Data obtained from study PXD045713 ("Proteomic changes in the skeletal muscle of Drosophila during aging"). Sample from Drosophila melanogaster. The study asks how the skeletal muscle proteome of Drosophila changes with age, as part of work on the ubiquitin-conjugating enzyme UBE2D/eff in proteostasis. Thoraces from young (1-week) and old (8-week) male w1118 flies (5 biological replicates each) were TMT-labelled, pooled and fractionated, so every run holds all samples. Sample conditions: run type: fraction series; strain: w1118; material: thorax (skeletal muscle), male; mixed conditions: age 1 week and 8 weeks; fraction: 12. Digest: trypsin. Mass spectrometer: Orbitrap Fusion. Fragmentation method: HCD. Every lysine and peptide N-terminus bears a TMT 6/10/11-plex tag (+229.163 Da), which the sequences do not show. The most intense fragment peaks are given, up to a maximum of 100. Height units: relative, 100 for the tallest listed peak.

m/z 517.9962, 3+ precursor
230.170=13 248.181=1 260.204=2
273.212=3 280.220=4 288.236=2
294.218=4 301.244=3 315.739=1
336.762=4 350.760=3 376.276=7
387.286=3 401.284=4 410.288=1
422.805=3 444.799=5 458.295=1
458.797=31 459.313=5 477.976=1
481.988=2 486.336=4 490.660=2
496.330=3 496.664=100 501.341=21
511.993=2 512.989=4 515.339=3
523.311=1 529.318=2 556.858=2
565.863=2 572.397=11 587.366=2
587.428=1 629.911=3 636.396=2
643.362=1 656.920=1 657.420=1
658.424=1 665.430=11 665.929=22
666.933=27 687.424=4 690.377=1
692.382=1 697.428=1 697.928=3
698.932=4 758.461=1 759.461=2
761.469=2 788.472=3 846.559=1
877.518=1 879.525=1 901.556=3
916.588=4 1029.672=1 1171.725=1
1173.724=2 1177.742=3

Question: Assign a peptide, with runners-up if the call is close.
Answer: KLTDIM(+15.99)K [secure]

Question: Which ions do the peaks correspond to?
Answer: 230.170 (tag ion); 294.218 (b1++); 350.760 (b2++); 376.276 (y1); 401.284 (b3++); 458.797 (b4++); 459.313 (y2-CH4SO); 496.664 (precursor-CH4SO+++); 511.993 (precursor-H2O+++); 515.339 (b5++); 523.311 (y2); 572.397 (y3-CH4SO); 587.428 (b1); 636.396 (y3); 687.424 (y4-CH4SO); 788.472 (y5-CH4SO); 901.556 (y6-CH4SO); 916.588 (b4); 1029.672 (b5)